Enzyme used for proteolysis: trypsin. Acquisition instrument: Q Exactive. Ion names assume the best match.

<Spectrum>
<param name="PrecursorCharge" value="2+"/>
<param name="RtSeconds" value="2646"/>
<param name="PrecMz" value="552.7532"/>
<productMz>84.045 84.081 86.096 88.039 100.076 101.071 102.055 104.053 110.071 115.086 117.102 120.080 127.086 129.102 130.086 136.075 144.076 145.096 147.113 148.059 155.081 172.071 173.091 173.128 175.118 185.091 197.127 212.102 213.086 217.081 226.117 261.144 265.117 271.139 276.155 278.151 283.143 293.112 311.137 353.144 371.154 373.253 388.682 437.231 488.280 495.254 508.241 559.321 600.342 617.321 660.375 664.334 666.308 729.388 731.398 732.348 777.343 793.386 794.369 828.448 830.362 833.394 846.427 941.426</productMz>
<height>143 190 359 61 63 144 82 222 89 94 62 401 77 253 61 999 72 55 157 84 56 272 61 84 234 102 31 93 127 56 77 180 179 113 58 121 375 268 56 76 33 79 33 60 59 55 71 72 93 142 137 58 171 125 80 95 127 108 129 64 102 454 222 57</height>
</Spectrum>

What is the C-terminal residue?
K (lysine).

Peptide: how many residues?
The peptide is 9 residues long.

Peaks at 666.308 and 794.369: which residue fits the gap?
Measured gap 128.061 versus residue mass 128.059: a match to glutamine (Q).

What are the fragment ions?
136.08 immonium Y, 120.08 immonium F, 283.14 a(2), 129.10 y(1)-H2O, 104.05 immonium M, 84.08 immonium K-NH3, 666.31 y(6), 147.11 y(1), 101.07 immonium Q, 84.05 immonium E-H2O, 794.37 y(7), 777.34 y(7)-NH3, 278.15 y(2), 102.06 immonium E, 508.24 y(4), 130.09 y(1)-NH3, 941.43 y(8), 311.14 b(2), 388.68 y(7)-H2O^2+

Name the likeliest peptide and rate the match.
YFQSATEMK
Chance of being right: 0.99
Likely interfering peptide: NGVTDEDVVR (2+, m/z 552.27): 172.07 b(2), 175.12 y(1), 271.14 b(3), 373.25 y(3), 488.28 y(4), 617.32 y(5), 732.35 y(6), 833.39 y(7)